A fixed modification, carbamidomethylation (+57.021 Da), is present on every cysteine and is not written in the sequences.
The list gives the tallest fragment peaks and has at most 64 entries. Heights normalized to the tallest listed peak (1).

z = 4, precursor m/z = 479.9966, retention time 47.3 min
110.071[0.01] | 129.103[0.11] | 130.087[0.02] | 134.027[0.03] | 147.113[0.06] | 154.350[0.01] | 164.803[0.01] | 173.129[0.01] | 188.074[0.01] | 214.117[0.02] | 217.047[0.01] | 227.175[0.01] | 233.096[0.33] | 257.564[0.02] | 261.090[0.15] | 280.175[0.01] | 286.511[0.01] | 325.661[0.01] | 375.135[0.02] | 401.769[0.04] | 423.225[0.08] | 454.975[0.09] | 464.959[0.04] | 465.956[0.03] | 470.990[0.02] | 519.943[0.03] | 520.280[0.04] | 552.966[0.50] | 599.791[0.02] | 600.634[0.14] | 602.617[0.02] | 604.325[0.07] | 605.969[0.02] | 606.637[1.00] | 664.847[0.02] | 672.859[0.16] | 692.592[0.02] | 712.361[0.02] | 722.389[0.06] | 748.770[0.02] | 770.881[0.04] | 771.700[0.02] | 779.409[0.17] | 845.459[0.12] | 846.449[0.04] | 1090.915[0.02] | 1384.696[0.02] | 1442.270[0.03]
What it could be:
1. VCVN(+0.98)VHSFKPEELMVK (confidence 95%)
Mods: deamidation on N4
Chemical formula: C85H137N21O25S2
Calculated mass: 1915.9536 Da
Matched intensity: 47%
Bond coverage: 8 of 15
From protein: Heat shock protein beta-8 (HSPB8, Q9UJY1)
Organism: Homo sapiens
Order not shown by the fragments: C2-V3, S7-K9, P10-L13, M14-V15
Ions assigned: 606.637: y15^3 | 672.859: y11^2 | 845.459: y7 | 129.103: y1-18 | 423.225: y7^2 | 604.325: y10^2 | 147.113: y1 | 722.389: y12^2 | 520.280: y13^3 | 770.881: b13^2 | 130.087: y1-17 | 375.135: int. CVN(+0.98) | 110.071: Imm-H

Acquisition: Sample species: Homo sapiens. Protease used: trypsin. Fragmentation method: HCD.